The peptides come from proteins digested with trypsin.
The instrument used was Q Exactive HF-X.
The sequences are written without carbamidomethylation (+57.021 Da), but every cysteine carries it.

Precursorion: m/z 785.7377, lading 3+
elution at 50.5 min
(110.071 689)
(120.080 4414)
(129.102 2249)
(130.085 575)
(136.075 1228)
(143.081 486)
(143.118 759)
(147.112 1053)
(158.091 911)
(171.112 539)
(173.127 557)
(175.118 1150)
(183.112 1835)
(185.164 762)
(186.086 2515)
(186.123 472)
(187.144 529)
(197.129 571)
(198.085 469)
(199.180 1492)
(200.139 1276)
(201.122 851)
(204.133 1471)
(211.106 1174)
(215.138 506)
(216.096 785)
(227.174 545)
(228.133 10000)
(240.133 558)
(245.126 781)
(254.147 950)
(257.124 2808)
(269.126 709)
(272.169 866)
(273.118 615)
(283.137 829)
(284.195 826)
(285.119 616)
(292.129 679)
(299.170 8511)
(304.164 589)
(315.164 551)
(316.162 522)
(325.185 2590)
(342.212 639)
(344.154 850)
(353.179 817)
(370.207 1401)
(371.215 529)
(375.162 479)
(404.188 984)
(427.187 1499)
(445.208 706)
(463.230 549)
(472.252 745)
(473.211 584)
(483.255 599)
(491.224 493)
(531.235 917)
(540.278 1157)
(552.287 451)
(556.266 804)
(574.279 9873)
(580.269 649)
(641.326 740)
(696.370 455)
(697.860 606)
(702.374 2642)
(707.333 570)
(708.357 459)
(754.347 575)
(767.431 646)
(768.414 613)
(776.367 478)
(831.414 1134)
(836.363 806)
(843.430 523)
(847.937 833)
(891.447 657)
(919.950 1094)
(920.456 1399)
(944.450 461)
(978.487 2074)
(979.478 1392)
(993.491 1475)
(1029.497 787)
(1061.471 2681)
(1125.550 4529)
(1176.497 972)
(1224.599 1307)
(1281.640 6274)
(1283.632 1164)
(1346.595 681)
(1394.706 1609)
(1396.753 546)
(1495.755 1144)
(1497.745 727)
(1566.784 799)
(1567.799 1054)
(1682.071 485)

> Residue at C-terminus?
Lysine (K)

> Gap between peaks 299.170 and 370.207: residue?
Measured gap 71.037 versus residue mass 71.037: a match to alanine (A).

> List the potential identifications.
1. INAAFGSGAATIGVFFEKPGSEGK	99%

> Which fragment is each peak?
120.080 → imm F
129.102 → y1-H2O
130.085 → y1-NH3
143.081 → int AA
143.118 → int IG-CO
147.112 → y1
158.091 → int NA-CO
171.112 → int IG
186.086 → int NA
186.123 → y2-H2O
187.144 → int TI-CO
197.129 → int TI-H2O
198.085 → int SGA-H2O
200.139 → a2
204.133 → y2
211.106 → b2-NH3
215.138 → int TI
216.096 → int SGA
228.133 → b2
257.124 → int NAA
273.118 → int GSGA
292.129 → int FGS
299.170 → b3
304.164 → int GVF
315.164 → y3-H2O
342.212 → a4
353.179 → b4-NH3
370.207 → b4
404.188 → int NAAF
556.266 → y6-H2O
574.279 → y6
641.326 → y12++
697.860 → y13++
702.374 → y7
831.414 → y8
847.937 → y17++
891.447 → b18++
919.950 → y19++
920.456 → y19++ isotope
944.450 → b11-NH3
978.487 → y9
993.491 → y20++
1125.550 → y10
1281.640 → y12
1394.706 → y13
1495.755 → y14
1566.784 → y15
1567.799 → y15 isotope

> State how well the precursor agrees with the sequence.
The calculated value is m/z 785.7375, and the resulting error is +0.3 ppm.